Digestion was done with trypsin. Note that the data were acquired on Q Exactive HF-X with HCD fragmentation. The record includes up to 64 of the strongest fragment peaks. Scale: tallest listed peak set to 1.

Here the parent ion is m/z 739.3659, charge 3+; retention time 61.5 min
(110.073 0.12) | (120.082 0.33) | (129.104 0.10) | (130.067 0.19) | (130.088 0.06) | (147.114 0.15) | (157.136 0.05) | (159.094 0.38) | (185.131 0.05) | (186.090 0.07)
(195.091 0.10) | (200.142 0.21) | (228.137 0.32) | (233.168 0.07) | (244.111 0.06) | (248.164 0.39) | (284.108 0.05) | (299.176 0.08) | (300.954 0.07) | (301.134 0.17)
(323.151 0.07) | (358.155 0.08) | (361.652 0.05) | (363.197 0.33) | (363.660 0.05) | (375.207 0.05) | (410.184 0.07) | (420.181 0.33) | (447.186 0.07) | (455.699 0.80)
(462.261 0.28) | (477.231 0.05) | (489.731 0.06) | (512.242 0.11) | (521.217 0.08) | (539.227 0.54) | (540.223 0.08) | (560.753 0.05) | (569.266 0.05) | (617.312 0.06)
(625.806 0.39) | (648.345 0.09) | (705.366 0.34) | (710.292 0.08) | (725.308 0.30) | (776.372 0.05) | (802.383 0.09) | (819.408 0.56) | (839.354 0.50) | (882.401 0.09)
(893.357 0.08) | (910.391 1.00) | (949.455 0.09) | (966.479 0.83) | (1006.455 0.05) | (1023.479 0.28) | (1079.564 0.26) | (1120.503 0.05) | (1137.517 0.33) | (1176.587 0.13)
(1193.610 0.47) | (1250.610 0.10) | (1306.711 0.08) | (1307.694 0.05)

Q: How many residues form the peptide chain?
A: Length: 19 residues.

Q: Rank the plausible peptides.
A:
  HGQSEWNALNLFNGWVDTK - firm, 99%

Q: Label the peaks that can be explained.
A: 147.11 [y1]; 248.16 [y2]; 462.26 [y4]; 648.35 [y5]; 705.37 [y6]; 819.41 [y7]; 966.48 [y8]; 1079.56 [y9]; 1193.61 [y10]; 195.09 [b2]; 323.15 [b3]; 410.18 [b4]; 539.23 [b5]; 725.31 [b6]; 839.35 [b7]; 420.18 [b7^2+]; 910.39 [b8]; 455.70 [b8^2+]; 1023.48 [b9]; 512.24 [b9^2+]; 1137.52 [b10]; 569.27 [b10^2+]; 1250.61 [b11]; 625.81 [b11^2+]; 129.10 [y1-18]; 130.09 [y1-17]; 802.38 [y7-17]; 949.46 [y8-17]; 1176.59 [y10-17]; 521.22 [b5-18]; 893.36 [b8-17]; 447.19 [b8-17^2+]; 1006.46 [b9-17]; 1120.50 [b10-17]; 560.75 [b10-17^2+]; 882.40 [a8]; 157.14 [internal AL-28]; 185.13 [internal AL]; 186.09 [internal GQ]; 200.14 [internal LN-28]; 228.14 [internal LN]; 244.11 [internal GW]; 299.18 [internal NAL]; 301.13 [internal WN]; 358.16 [internal NGW]; 375.21 [internal NLF]; 110.07 [imm H]; 120.08 [imm F]; 159.09 [imm W]